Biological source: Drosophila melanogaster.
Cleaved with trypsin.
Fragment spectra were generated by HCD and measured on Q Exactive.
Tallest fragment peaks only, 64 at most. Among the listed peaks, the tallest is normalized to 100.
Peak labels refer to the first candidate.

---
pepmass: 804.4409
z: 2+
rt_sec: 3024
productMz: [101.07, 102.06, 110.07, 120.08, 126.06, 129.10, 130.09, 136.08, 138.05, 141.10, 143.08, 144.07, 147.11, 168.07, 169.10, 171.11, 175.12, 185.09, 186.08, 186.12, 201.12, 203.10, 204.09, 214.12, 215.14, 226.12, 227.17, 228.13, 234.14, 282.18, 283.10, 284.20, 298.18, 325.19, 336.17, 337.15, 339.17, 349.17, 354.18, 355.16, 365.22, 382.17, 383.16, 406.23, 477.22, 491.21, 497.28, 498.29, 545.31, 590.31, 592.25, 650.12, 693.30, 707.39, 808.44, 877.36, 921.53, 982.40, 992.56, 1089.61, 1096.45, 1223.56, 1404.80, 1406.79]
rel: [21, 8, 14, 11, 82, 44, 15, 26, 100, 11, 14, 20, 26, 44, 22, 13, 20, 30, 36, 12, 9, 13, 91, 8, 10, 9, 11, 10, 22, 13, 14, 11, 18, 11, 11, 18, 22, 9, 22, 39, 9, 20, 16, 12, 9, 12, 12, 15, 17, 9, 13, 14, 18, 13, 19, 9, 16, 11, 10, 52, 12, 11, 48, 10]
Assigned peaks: y1 +K (147.11), y4 +TGT (406.23), y7 +TTV (707.39), y8 +T (808.44), y9 +L (921.53), y10 +A (992.56), y11 +P (1089.61), y11^2+ (545.31), b2 +TT (203.10), y1-18 (129.10), y1-17 (130.09), b2-18 (185.09), b3-18 (298.18), oxonium HexNAc fragment (138.05), oxonium HexNAc fragment (144.07), oxonium HexNAc-2H2O (168.07), oxonium HexNAc-H2O (186.08), oxonium HexNAc (204.09), Y0 (1404.80), internal PA-28 (141.10), internal PA (169.10), internal TV (201.12), internal TL (215.14), internal LPA (282.18)
Putative IDs:
1. TTLPALTTTVTGTK + O-linked sugar of composition HexNAc1 (+203.079 Da) (site open) (prob. 0.90)